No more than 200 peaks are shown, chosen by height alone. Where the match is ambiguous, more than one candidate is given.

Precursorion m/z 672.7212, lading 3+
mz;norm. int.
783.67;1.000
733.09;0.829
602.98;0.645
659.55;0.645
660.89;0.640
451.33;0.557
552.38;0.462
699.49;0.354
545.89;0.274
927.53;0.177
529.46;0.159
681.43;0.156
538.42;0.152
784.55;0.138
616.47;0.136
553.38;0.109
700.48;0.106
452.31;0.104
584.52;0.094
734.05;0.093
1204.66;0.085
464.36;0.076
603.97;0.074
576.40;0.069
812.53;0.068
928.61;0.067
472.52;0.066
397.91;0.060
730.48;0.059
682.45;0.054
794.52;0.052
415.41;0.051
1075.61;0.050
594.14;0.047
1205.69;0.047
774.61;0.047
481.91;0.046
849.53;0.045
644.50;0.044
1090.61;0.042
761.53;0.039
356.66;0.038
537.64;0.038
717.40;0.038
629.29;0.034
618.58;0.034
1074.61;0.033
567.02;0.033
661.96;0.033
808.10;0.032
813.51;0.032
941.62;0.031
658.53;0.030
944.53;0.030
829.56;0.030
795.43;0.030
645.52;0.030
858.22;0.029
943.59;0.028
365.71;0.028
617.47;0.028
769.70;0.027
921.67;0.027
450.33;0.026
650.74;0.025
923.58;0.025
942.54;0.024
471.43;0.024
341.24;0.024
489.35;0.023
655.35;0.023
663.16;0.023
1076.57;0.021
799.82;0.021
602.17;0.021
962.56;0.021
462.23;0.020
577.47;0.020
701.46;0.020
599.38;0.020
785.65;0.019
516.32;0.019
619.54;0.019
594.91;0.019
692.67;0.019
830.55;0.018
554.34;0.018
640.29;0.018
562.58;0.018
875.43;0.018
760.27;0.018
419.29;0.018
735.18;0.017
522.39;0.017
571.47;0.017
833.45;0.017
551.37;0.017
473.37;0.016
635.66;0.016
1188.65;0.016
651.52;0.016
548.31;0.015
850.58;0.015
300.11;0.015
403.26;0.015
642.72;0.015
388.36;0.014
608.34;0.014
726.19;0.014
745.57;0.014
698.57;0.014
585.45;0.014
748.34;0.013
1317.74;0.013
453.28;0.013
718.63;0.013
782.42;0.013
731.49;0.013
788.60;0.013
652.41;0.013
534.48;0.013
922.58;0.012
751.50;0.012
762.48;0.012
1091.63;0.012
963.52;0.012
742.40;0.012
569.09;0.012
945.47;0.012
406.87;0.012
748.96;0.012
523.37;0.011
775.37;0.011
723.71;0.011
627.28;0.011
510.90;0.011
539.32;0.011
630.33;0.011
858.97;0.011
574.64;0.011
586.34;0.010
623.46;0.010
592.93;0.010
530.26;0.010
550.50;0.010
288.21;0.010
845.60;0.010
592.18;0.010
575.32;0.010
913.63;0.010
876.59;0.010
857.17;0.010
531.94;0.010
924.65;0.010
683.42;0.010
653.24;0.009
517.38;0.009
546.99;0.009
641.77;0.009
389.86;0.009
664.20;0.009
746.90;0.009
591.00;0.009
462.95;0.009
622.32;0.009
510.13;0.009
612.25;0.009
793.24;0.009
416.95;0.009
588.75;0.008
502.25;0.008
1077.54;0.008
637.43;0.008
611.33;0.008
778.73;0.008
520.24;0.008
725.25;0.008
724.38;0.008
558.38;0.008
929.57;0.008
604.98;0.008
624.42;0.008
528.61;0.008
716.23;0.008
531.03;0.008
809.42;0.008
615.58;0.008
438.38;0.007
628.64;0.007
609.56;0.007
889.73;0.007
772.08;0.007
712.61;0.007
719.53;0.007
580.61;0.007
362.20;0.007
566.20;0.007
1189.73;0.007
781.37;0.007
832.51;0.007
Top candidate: [+304.2071]-ALSPSDSLEIFTK[+304.2071]
Confidence: very high
Other contenders: none
PTMs: a TMTpro tag on the N-terminus and a TMTpro tag on K13; Theoretical neutral mass: 2015.1436 Da; Mass error: -0.9 ppm; Bonds covered: 8 of 12; From protein: Nesprin-2 (SYNE2, Q8WXH0); Residues: 1770-1782; Organism: Homo sapiens; Neutral mass: 2015.142 Da; Residues the ladder does not order: A1-L2, P4-S7
Fragment matches: b12++ = 783.67, b11++ = 733.09, b9++ = 602.98, b10++ = 659.55, y1 = 451.33, y2 = 552.38, y3 = 699.49, b8-H2O++ = 529.46, y3-H2O = 681.43, b8++ = 538.42, y2 isotope = 553.38, y3 isotope = 700.48, y1 isotope = 452.31, b9 = 1204.66, b3 = 576.40, y4 = 812.53, y4-H2O = 794.52, b8 = 1075.61, b9 isotope = 1205.69, b7++ = 481.91, y4 isotope = 813.51, y5 = 941.62, b7-H2O = 944.53, y4-H2O isotope = 795.43, y5-H2O = 923.58, b2 = 489.35, b8 isotope = 1076.57, b7 = 962.56, b3 isotope = 577.47, b7 isotope = 963.52, b7-H2O isotope = 945.47, y5-H2O isotope = 924.65

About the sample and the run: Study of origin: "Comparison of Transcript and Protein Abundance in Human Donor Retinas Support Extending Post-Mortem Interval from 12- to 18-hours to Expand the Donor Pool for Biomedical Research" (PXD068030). Organism: Homo sapiens. Sample conditions: material: retina (macular punch inferior to fovea); mixed in multiplex: post-mortem interval 12 h and 18 h, 7 donors; fraction: high pH fraction 30% acetonitrile. The protease here was trypsin. Mass spectrometer: Orbitrap Eclipse. Fragmentation method: CID. The fragment scans are low resolution (about ±0.5 m/z).